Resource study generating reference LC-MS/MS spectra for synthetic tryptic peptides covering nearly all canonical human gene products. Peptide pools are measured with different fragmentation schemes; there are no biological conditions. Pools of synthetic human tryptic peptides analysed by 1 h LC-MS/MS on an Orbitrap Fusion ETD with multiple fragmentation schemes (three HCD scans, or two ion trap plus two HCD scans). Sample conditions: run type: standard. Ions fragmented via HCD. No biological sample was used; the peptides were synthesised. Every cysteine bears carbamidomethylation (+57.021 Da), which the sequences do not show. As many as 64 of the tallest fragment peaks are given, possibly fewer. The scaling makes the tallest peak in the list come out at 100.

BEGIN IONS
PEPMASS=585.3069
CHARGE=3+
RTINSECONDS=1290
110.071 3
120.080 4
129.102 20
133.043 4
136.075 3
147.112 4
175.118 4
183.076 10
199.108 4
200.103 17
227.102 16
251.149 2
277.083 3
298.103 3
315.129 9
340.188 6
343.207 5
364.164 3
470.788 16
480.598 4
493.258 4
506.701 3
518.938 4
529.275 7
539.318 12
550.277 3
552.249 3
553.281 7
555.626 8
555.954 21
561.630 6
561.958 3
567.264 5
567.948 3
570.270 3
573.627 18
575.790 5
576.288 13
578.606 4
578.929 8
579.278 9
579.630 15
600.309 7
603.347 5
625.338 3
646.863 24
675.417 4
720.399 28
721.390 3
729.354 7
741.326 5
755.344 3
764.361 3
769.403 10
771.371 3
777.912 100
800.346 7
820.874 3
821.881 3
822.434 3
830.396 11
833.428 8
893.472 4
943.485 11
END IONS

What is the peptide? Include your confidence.
AQDFSQHPQTGIIRR
Match probability: 99%

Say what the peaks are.
ion	m/z
y1+	175.118
y8++	470.788
y9++	539.318
y10++	603.347
y11++	646.863
y12++	720.399
y12+++	480.598
y13++	777.912
y14+++	561.630
b2+	200.103
b3+	315.129
y13-NH3++	769.403
y14-NH3++	833.428
b2-NH3+	183.076
b3-NH3+	298.103
prec-NH3+++	579.630
immonium H	110.071
immonium F	120.080